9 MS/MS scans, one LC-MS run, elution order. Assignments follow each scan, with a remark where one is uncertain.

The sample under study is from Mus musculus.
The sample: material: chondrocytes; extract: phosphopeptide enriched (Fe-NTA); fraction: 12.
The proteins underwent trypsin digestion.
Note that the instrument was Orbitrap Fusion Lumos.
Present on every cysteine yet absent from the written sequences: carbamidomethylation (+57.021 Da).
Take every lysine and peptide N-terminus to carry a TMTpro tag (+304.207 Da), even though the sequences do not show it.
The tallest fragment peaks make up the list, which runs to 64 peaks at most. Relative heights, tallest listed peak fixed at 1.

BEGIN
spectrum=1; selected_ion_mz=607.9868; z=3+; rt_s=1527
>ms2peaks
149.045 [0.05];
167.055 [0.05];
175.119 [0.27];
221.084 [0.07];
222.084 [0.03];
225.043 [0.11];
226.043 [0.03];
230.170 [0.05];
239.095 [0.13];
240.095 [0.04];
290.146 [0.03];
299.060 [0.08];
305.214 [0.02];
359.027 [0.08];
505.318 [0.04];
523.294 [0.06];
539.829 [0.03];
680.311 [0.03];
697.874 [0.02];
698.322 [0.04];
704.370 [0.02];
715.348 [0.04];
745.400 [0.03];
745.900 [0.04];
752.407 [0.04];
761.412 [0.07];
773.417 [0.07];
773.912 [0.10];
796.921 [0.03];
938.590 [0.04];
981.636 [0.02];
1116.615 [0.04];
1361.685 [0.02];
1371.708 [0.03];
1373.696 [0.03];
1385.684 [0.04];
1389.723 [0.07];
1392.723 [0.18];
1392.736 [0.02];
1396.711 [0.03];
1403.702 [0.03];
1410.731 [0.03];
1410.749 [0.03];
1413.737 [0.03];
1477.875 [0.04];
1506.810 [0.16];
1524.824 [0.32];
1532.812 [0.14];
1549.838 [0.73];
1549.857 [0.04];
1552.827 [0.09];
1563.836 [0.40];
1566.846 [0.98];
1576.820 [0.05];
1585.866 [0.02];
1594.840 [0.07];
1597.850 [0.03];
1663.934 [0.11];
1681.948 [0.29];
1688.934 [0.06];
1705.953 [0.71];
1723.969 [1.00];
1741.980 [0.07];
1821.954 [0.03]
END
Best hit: KNSAS(+79.97)AERDR, 0.90
Precursor error: -0.3 ppm; Bond coverage: 4 of 9; Protein: RNA-binding protein 15 (Rbm15, Q0VBL3)
Annotation: 175.119 (y1) | 1532.812 (b8) | 505.318 (b4^2) | 1549.857 (b9-H3PO4) | 715.348 (y6-H3PO4) | 938.590 (b3) | 290.146 (y2) | 539.829 (b5-H3PO4^2) | 1821.954 (precursor) | 305.214 (whole tag)

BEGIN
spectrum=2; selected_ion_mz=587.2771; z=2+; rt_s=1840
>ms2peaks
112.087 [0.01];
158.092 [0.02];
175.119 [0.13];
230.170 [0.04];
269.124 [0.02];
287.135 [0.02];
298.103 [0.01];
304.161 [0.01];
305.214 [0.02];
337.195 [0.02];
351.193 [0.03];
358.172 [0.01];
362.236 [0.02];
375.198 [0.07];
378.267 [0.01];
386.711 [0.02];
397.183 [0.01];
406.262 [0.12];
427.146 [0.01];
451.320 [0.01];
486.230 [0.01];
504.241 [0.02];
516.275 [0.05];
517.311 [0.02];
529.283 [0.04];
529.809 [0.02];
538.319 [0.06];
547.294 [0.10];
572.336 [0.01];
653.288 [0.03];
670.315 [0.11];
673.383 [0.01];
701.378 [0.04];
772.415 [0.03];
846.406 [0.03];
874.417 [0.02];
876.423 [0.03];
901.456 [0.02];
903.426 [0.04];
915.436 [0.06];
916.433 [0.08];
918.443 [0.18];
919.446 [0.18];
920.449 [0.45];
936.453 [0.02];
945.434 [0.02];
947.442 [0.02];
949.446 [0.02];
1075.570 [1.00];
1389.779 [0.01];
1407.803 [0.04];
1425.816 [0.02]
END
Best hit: TPS(+79.97)EAER, 0.70; T(+79.97)PSEAER, 0.30
Protein: Numb-like protein (Numbl, O08919)
Annotation under the best match: 175.119 (y1) | 406.262 (b1) | 670.315 (b3) | 375.198 (y3) | 701.378 (b4-H3PO4) | 772.415 (b5-H3PO4) | 504.241 (y4) | 901.456 (b6-H3PO4) | 305.214 (whole tag) | 287.135 (y2-NH3) | 158.092 (y1-NH3) | 378.267 (a1) | 572.336 (b3-H3PO4) | 358.172 (y3-NH3) | 112.087 (R-NH3 immonium) | 304.161 (y2) | 486.230 (y4-H2O)

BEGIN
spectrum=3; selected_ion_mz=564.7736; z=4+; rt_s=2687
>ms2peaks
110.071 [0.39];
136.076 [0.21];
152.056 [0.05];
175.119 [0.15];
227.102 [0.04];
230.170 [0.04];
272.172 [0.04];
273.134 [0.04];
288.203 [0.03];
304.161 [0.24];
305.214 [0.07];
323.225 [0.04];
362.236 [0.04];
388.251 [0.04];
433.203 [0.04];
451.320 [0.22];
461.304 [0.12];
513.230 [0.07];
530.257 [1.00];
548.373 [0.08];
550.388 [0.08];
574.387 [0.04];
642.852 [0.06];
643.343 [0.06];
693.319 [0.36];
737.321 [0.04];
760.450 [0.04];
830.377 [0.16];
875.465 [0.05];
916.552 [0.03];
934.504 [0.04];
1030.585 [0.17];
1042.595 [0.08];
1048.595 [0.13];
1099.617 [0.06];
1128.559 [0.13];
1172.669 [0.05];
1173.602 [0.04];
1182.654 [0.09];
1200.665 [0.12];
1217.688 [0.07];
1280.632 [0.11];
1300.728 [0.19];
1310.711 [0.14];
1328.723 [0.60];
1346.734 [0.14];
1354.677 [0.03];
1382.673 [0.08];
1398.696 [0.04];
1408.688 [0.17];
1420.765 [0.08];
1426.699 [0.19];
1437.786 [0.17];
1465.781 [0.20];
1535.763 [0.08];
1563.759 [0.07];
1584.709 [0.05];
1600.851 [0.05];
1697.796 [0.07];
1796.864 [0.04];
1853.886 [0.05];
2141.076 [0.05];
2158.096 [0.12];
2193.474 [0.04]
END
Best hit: GVIADRGS(+79.97)GTQHYPEER, 0.95
Precursor error: -0.2 ppm; Bond coverage: 11 of 16; Protein: SAFB-like transcription modulator (Sltm, Q8CH25)
Annotation: 530.257 (y4) | 1328.723 (b11-H3PO4) | 110.071 (H immonium) | 693.319 (y5) | 304.161 (y2) | 136.076 (Y immonium) | 1465.781 (b12-H3PO4) | 1426.699 (b11) | 1408.688 (b11-H2O) | 830.377 (y6) | 175.119 (y1) | 461.304 (b2) | 1200.665 (b10-H3PO4) | 1280.632 (b10-H2O) | 1042.595 (b8-H3PO4) | 1535.763 (a12) | 305.214 (whole tag) | 1697.796 (y15-H3PO4) | 513.230 (y4-NH3) | 1563.759 (b12) | 1099.617 (b9-H3PO4) | 1584.709 (y14-H3PO4) | 362.236 (b1) | 760.450 (b5) | 227.102 (internal-PE) | 574.387 (b3) | 1796.864 (y16-H3PO4) | 433.203 (y3) | 1398.696 (a11) | 916.552 (b6)

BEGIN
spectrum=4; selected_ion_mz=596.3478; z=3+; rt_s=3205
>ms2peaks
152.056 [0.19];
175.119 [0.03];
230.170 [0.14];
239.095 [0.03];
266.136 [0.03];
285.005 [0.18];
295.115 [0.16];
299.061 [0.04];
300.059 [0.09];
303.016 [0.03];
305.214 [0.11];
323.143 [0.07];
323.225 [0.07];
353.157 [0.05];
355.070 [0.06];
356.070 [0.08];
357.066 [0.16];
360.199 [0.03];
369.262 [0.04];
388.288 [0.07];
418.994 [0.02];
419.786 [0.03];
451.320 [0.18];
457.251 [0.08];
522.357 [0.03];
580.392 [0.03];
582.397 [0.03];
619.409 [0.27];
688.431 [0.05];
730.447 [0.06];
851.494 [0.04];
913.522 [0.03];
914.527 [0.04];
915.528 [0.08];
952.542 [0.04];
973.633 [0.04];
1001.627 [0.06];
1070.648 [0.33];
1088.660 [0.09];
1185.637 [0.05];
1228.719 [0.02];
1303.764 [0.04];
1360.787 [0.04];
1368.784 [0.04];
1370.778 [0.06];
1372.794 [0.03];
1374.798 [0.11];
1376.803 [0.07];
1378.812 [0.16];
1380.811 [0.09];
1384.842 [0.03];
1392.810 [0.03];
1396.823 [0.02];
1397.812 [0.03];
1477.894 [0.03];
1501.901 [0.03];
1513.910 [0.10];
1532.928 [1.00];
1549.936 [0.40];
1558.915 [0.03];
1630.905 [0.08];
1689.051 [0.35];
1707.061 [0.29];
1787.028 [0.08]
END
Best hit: KTYS(+79.97)PAK, 0.99
Precursor error: +0.2 ppm; Bond coverage: 6 of 6; Protein: Replication factor C subunit 1 (Rfc1, P35601)
Annotation: 1070.648 (b4-H3PO4) | 619.409 (y3) | 451.320 (y1) | 305.214 (whole tag) | 1787.028 (precursor) | 1001.627 (b3) | 688.431 (y4-H3PO4) | 369.262 (b1^2) | 851.494 (y5-H3PO4) | 973.633 (a3) | 952.542 (y6-H3PO4) | 419.786 (b2^2) | 522.357 (y2)

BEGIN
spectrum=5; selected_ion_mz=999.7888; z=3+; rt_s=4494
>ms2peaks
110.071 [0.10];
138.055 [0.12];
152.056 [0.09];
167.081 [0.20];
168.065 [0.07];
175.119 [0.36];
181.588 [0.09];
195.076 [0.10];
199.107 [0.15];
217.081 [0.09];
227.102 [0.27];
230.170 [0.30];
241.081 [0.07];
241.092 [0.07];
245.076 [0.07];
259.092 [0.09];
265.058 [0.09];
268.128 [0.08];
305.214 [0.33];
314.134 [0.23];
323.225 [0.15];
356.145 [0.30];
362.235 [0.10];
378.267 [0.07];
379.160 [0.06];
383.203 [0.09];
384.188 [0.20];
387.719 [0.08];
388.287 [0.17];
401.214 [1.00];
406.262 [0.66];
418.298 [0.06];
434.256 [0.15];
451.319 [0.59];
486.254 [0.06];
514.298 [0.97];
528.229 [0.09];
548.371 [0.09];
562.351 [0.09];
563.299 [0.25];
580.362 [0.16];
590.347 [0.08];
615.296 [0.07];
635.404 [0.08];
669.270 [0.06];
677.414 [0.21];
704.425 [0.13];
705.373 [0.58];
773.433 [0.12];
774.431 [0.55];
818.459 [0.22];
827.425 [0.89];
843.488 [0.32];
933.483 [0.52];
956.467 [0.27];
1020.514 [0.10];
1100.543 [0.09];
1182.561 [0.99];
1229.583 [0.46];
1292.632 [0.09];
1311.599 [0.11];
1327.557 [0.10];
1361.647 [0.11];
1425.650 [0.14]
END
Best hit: TPSDLDSTGNS(+79.97)LNEPEEPTDIPER, 0.70; TPSDLDST(+79.97)GNSLNEPEEPTDIPER, 0.25
Protein: Rho GTPase-activating protein 7 (Dlc1, Q9R0Z9)
Annotation under the best match: 401.214 (y3) | 1182.561 (y10) | 514.298 (y4) | 827.425 (y7) | 406.262 (b1) | 705.373 (b4) | 933.483 (b6) | 175.119 (y1) | 305.214 (whole tag) | 356.145 (internal-EPE) | 956.467 (y8) | 227.102 (internal-EP) | 314.134 (internal-PTD) | 818.459 (b5) | 384.188 (y3-NH3) | 199.107 (internal-PT) | 1425.650 (y12) | 1361.647 (b11-H3PO4) | 1311.599 (y11) | 1020.514 (b7) | 1292.632 (b10) | 217.081 (internal-TD) | 383.203 (y3-H2O) | 562.351 (a3) | 528.229 (internal-PSDLD) | 259.092 (internal-EE) | 590.347 (b3) | 241.081 (internal-EE-H2O) | 378.267 (a1) | 669.270 (internal-PEEPTD)

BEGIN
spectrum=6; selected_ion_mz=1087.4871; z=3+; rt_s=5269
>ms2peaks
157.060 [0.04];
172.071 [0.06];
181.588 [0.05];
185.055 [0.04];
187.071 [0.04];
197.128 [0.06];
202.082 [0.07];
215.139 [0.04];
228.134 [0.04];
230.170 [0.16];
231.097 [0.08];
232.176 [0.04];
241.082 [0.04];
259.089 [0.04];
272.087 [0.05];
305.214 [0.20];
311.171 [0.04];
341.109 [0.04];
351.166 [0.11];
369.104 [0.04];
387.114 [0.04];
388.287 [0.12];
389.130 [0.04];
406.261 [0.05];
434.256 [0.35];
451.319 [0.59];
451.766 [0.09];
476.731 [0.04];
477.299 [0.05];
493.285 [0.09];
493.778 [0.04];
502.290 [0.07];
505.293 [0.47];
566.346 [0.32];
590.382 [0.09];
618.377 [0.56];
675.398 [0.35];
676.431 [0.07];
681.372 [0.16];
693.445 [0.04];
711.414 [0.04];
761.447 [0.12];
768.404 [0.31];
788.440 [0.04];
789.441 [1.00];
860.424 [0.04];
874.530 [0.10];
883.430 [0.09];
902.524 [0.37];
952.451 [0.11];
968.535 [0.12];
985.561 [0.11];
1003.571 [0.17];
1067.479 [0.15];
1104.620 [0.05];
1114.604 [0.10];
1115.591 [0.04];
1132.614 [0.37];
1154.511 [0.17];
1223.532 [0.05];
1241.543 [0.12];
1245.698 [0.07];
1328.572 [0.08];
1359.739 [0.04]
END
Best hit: EALGNLTELNSSDGESSSDS(+79.97)DSDDK, 0.98
Precursor error: +0.3 ppm; Bond coverage: 15 of 24; Protein: Small ribosomal subunit protein mS39 (Ptcd3, Q14C51)
Annotation: 789.441 (b5) | 451.319 (y1) | 618.377 (b3) | 505.293 (b2) | 902.524 (b6) | 1132.614 (b8) | 675.398 (b4) | 434.256 (b1) | 566.346 (y2) | 768.404 (y4) | 305.214 (whole tag) | 1003.571 (b7) | 1154.511 (y8-H3PO4) | 681.372 (y3) | 1067.479 (y7-H3PO4) | 761.447 (a5) | 1241.543 (y9-H3PO4) | 952.451 (y6-H3PO4) | 985.561 (b7-H2O) | 874.530 (a6) | 1114.604 (b8-H2O) | 590.382 (a3) | 883.430 (y5) | 231.097 (internal-TE) | 1328.572 (y10-H3PO4) | 202.082 (internal-NS) | 1245.698 (b9) | 197.128 (internal-LT-H2O) | 172.071 (internal-GN) | 1104.620 (a8) | 406.261 (a1) | 477.299 (a2) | 1359.739 (b10) | 1115.591 (b8-NH3) | 228.134 (internal-NL) | 187.071 (internal-GE) | 215.139 (internal-LT) | 476.731 (y6-H3PO4^2) | 389.130 (internal-SDGE)

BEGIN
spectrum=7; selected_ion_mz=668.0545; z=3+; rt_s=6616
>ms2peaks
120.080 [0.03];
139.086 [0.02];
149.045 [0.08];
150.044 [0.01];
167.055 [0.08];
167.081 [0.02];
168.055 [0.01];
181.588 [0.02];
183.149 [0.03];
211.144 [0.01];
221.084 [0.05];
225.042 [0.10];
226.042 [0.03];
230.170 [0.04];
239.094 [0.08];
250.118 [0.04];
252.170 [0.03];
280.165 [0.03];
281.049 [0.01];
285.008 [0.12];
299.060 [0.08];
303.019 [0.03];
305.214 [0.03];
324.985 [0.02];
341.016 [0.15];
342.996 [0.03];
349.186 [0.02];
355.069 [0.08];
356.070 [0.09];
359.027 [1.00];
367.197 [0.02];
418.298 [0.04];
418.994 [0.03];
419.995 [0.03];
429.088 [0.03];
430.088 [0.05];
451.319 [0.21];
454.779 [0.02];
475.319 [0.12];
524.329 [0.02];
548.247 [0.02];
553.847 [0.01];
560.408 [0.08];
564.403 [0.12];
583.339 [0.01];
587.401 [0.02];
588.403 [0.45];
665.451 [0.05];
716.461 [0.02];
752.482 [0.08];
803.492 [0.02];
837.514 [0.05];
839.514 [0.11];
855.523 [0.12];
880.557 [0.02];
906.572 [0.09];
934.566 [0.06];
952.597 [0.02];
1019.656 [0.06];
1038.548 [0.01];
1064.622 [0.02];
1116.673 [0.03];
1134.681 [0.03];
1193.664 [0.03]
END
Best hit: LGLPTS(+79.97)PLSSTLK, 0.85; LGLPT(+79.97)SPLSSTLK, 0.15
Precursor error: +0.4 ppm; Bond coverage: 9 of 12; Protein: Centrosomal protein of 135 kDa (Cep135, Q6P5D4)
Annotation under the best match: 588.403 (b3) | 451.319 (y1) | 564.403 (y2) | 475.319 (b2) | 855.523 (b6-H3PO4) | 839.514 (y5) | 752.482 (y4) | 560.408 (a3) | 665.451 (y3) | 418.298 (b1) | 305.214 (whole tag) | 952.597 (y6)

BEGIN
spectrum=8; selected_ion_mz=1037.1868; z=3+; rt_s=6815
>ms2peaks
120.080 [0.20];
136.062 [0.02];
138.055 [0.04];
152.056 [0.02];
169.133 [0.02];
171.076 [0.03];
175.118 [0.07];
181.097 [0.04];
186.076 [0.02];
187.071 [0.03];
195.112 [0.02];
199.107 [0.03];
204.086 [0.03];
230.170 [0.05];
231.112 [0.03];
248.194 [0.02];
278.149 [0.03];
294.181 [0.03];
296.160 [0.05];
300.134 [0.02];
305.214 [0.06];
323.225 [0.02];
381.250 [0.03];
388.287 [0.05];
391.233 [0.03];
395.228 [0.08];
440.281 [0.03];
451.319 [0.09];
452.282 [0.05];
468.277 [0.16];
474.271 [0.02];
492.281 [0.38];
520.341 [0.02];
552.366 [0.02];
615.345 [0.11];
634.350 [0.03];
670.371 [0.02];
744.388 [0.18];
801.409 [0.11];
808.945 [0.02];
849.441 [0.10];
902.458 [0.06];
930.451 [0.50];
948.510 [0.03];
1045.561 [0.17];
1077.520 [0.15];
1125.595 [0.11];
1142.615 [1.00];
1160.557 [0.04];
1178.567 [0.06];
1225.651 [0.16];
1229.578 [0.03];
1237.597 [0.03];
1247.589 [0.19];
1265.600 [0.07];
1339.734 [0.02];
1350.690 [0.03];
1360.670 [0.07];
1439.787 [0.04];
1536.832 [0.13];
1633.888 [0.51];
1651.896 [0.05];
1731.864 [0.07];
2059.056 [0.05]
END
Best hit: YFEGEFTSLPPTLT(+79.97)PPVSQSSLTAR, 0.98
Precursor error: +0.1 ppm; Bond coverage: 15 of 24; Protein: Serine/threonine-protein kinase N3 (Pkn3, Q8K045)
Annotation: 1142.615 (y11) | 1633.888 (y16-H3PO4) | 930.451 (b5) | 120.080 (F immonium) | 1247.589 (b8-H2O) | 744.388 (b3) | 1045.561 (y10) | 468.277 (b1) | 1225.651 (y12-H3PO4) | 1077.520 (b6) | 1536.832 (y15-H3PO4) | 615.345 (b2) | 1125.595 (y11-NH3) | 801.409 (b4) | 849.441 (y8) | 395.228 (internal-SLPP) | 1265.600 (b8) | 1360.670 (b9-H2O) | 1731.864 (y16) | 175.118 (y1) | 305.214 (whole tag) | 902.458 (a5) | 1178.567 (b7) | 296.160 (internal-PPT) | 181.097 (internal-PT-H2O) | 1160.557 (b7-H2O) | 1439.787 (y14-H3PO4) | 199.107 (internal-PT) | 278.149 (internal-PPT-H2O) | 187.071 (internal-EG) | 1237.597 (a8) | 440.281 (a1) | 948.510 (y9) | 294.181 (internal-PPV) | 634.350 (y6) | 195.112 (internal-PP)

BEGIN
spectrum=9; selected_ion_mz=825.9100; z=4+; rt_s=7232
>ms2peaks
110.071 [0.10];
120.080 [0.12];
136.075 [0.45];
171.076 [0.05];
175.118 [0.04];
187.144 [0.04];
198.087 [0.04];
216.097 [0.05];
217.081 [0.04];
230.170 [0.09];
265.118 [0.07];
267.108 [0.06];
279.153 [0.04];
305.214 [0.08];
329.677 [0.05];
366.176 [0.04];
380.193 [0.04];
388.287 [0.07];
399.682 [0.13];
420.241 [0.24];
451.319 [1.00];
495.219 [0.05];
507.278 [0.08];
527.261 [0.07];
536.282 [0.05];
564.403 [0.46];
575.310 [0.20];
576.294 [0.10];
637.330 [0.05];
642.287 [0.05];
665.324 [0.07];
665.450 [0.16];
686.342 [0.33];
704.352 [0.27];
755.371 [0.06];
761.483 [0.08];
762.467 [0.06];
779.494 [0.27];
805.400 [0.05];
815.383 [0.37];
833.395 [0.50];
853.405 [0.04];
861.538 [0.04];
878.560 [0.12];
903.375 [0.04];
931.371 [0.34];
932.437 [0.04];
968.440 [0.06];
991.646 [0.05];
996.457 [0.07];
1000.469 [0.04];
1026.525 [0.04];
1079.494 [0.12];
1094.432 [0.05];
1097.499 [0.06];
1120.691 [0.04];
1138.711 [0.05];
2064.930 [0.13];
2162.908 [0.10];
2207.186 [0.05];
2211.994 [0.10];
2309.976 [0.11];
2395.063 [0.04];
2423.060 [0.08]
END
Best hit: DSS(+79.97)QEYTDSTGIDLHEFLVNTLK, 0.95; DS(+79.97)SQEYTDSTGIDLHEFLVNTLK, 0.05
Precursor error: +0.4 ppm; Bond coverage: 11 of 22
Annotation under the best match: 451.319 (y1) | 833.395 (b5-H3PO4) | 564.403 (y2) | 136.075 (Y immonium) | 931.371 (b5) | 779.494 (y4) | 704.352 (b4-H3PO4) | 420.241 (b1) | 665.450 (y3) | 2064.930 (b16-H3PO4) | 120.080 (F immonium) | 878.560 (y5) | 2309.976 (b17) | 2211.994 (b17-H3PO4) | 2162.908 (b16) | 110.071 (H immonium) | 576.294 (b3-H3PO4) | 2423.060 (b18) | 761.483 (y4-H2O) | 507.278 (b2) | 305.214 (whole tag) | 996.457 (b6-H3PO4) | 265.118 (internal-YT) | 527.261 (internal-LHEF) | 762.467 (y4-NH3) | 1097.499 (b7-H3PO4) | 267.108 (internal-HE) | 968.440 (b15-H3PO4^2) | 991.646 (y6) | 2207.186 (y17) | 216.097 (internal-NT) | 1094.432 (b6) | 1138.711 (y7) | 495.219 (internal-DLHE) | 380.193 (internal-LHE) | 2395.063 (a18) | 366.176 (internal-DLH) | 861.538 (y5-NH3) | 217.081 (internal-TD) | 198.087 (internal-NT-H2O) | 903.375 (a5)